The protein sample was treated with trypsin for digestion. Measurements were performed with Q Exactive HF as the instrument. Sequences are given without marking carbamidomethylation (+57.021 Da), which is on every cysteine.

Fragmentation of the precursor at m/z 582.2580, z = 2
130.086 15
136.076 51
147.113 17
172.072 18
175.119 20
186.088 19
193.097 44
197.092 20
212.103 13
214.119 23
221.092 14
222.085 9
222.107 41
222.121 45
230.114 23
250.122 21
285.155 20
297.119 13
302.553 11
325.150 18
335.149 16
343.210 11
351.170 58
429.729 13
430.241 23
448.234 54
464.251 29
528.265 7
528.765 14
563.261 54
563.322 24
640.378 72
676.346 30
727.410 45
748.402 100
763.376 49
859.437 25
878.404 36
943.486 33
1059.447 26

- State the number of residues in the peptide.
  Peptide length = 10 residues.

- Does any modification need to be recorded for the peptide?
  Negative.

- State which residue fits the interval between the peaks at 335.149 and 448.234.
  With a residue mass of 113.084, leucine or isoleucine (L/I) matches the gap of 113.085.

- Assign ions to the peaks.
  b2 (172.072), y1 (175.119), y2 (335.149), y3 (448.234), y4 (563.261), y5 (676.346), y6 (763.376), y7 (878.404)

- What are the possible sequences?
  NGNDSLDICR
ID confidence: 0.99
Likely interfering peptide: GYSESPISPAR (2+, m/z 582.29): b2 (221.092), y3 (343.210), y4 (430.241), y6 (640.378), y7 (727.410), y9 (943.486)